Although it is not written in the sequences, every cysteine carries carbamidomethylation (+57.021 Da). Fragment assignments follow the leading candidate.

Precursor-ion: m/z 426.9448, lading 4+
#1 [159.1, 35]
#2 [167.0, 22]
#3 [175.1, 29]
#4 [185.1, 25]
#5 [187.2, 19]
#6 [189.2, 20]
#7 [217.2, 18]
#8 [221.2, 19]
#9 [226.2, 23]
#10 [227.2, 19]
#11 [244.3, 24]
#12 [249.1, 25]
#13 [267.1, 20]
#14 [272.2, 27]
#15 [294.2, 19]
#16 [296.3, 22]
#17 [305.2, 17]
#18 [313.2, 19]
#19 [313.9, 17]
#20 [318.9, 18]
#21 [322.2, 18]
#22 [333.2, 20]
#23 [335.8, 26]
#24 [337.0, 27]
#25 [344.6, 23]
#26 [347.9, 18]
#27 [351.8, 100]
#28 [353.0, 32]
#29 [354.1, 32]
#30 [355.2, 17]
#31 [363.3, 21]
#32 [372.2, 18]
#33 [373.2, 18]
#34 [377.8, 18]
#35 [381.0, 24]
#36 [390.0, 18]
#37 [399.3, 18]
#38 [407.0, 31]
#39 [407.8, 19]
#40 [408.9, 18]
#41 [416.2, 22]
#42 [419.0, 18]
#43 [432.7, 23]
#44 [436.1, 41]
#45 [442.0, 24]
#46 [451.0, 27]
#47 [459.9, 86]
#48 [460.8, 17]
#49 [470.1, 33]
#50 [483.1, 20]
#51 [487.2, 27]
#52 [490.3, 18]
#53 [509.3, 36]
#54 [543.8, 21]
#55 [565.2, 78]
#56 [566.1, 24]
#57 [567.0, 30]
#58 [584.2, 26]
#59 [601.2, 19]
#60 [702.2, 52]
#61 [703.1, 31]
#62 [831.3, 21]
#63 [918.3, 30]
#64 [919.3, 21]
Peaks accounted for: y1 = 175.1 | b3^2+ = 187.2 | y2 = 322.2 | b6^2+ = 344.6 | y5^2+ = 351.8 | b3 = 373.2 | y10^3+ = 407.0 | y3 = 436.1 | y7^2+ = 459.9 | b4-NH3 = 470.1 | b4 = 487.2 | y8^2+ = 509.3 | y4 = 565.2 | y4 isotope = 566.1 | b5 = 601.2 | y5 = 702.2 | y5 isotope = 703.1 | y6 = 831.3 | y7 = 918.3 | y7 isotope = 919.3
Possible peptides:
#1 KDENNSVSEHENFR (confident, 99%)
Monoisotopic mass: 1703.7499 Da | Precursor error: +0.1 ppm | Matched intensity: 43% | Cleavages seen: 11 of 13 | Organism: Plasmodium berghei | Residues whose order the peaks leave open: K1-E3

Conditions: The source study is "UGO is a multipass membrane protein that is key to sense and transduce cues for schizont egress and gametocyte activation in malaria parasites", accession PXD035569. The analysed material came from Plasmodium berghei ANKA. Recorded for this sample: strain: ANKA; material: purified gametocytes; extract: co-immunoprecipitation, on-bead trypsin digest. The protein sample was treated with trypsin for digestion. MS used: Orbitrap Fusion Lumos. Expect fragment mass errors of up to 0.5 m/z.